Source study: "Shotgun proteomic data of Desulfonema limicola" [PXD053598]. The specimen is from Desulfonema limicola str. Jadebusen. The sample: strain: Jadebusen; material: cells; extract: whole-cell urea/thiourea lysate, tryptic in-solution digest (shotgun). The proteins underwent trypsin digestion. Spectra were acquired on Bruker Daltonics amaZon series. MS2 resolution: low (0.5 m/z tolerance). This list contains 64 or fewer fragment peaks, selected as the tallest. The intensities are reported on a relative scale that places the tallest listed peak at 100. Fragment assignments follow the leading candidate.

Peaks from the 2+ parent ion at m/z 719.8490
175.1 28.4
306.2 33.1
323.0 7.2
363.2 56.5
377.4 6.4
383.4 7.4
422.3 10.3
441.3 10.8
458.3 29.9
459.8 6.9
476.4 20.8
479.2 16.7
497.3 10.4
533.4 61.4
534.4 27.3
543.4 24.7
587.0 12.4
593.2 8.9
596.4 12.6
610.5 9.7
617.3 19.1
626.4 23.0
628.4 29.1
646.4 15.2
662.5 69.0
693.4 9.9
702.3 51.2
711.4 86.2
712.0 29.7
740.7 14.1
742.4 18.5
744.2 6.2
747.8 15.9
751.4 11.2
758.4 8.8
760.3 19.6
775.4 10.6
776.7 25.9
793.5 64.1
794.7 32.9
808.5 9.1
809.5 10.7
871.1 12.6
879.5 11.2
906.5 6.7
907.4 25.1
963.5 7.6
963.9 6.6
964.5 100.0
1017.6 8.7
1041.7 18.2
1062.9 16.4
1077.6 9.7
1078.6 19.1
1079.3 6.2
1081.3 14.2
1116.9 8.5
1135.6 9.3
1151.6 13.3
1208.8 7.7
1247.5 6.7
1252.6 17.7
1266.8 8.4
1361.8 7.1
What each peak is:
* 175.1 = y1 +R
* 306.2 = y2 +M
* 363.2 = y3 +G
* 533.4 = y5 +GL
* 662.5 = y6 +E
* 793.5 = y7 +M
* 377.4 = b4
* 646.4 = b7 +VGL
* 458.3 = b5-18
* 628.4 = b7-18
* 476.4 = y4 or b5
* 534.4 = y5 13C
* 794.7 = y7 13C
Matches:
1) STTSVGLMEGLGMR (near certain, 99%)
Modified residues: none
Theoretical neutral mass: 1437.6956 Da
Precursor error: -8.4 ppm
Backbone bonds with an ion: 7 of 13
Order not shown by the fragments: S1-S4, V5-L7, G10-L11